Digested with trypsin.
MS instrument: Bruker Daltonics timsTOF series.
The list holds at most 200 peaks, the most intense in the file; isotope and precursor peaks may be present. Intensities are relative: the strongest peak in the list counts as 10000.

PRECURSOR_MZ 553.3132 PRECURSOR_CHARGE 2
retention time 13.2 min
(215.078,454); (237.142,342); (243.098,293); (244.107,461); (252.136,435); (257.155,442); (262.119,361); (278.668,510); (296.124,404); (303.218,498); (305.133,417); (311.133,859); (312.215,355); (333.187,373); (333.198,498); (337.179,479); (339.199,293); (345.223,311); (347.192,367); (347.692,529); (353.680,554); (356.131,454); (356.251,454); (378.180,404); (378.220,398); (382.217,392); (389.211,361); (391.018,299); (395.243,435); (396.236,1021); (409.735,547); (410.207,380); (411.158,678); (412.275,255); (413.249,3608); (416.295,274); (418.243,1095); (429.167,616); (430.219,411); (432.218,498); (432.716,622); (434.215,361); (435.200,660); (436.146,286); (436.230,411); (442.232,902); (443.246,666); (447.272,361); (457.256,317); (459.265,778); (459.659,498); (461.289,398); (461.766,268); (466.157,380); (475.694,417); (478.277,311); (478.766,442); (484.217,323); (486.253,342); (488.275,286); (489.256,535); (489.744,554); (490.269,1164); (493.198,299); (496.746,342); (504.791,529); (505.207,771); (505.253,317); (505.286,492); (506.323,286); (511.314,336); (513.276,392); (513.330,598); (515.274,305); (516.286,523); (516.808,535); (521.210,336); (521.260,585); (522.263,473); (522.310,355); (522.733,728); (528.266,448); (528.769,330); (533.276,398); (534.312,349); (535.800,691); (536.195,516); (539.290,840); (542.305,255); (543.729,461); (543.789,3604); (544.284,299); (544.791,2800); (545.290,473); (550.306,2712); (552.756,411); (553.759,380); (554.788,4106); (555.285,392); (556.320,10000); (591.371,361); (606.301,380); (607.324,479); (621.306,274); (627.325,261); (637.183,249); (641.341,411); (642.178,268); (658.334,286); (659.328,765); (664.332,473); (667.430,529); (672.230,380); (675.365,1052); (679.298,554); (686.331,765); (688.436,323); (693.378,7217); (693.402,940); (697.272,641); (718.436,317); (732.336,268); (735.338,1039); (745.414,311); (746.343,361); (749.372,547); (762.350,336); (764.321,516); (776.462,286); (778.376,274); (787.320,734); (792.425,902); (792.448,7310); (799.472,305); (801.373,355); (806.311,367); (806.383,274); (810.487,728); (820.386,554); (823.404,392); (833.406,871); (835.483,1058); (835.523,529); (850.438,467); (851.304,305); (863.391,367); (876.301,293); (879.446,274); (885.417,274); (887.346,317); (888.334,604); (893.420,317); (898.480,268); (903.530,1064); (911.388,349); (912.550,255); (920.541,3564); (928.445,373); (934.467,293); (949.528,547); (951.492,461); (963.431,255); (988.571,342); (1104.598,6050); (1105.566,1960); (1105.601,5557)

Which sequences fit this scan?
GQKVHPNGIR
Probability correct: 99%

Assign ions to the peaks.
y3 at 345.223 | y4 at 459.265 | y5 at 556.320 | y5++ at 278.668 | y6 at 693.378 | y6++ at 347.192 | y7 at 792.448 | y8 at 920.541 | b4 at 413.249 | b5 at 550.306 | y4-NH3 at 442.232 | y5-NH3 at 539.290 | y8-NH3 at 903.530 | y9-NH3++ at 516.286 | b4-H2O at 395.243 | b5-NH3 at 533.276 | b9-H2O++ at 457.256 | a5 at 522.310

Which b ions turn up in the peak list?
b4 and b5.

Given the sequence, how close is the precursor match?
Calculated m/z 553.3149 implies an error of -3.1 ppm.